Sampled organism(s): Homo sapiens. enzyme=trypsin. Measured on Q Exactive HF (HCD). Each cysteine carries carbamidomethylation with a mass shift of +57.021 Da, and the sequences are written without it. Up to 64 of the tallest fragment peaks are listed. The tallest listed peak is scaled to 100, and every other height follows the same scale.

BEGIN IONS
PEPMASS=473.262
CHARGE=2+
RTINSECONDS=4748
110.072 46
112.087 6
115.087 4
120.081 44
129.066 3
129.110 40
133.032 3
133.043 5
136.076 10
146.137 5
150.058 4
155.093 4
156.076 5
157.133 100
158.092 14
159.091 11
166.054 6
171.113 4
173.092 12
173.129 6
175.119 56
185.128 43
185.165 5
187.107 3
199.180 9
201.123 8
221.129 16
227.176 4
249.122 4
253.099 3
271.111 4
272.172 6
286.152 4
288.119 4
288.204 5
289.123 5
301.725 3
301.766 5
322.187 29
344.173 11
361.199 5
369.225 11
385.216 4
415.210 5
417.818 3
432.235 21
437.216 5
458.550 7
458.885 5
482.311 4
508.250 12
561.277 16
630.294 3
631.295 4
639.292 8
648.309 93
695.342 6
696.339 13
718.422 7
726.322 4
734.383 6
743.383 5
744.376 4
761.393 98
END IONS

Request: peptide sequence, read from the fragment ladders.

For the precursor at m/z 473.262 in charge state 2+, the neutral mass is 944.509 Da.

y ions, from the C-terminus, starting at water plus a proton (19.018):
y1 175.119: +156.101 = R
y2 361.199: +186.080 = W
y3 432.235: +71.036 = A
y4 561.277: +129.042 = E
y5 648.309: +87.032 = S
y6 761.393: +113.084 = L/I
Mass difference, last y ion to MH+: 184.12 = possibly A + L/I

Result: <184.12>LSEAWR, incomplete where a mass is shown. L = Leu or Ile.

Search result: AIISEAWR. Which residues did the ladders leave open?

AI weighs 184.121, for the gap of 184.12.
Whole peptide: calculated 944.508 Da, measured 944.509.

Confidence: confident
Matched peaks:
112.087,imm(R-NH3)
157.133,a2
158.092,y1-NH3
159.091,imm(W)
173.129,int. IS-CO
175.119,y1
185.128,b2
199.180,int. II-CO
201.123,int. IS
227.176,int. II
288.119,int. SEA
344.173,y2-NH3
361.199,y2
415.210,y3-NH3
432.235,y3
561.277,y4
630.294,y5-H2O
648.309,y5
743.383,y6-H2O
761.393,y6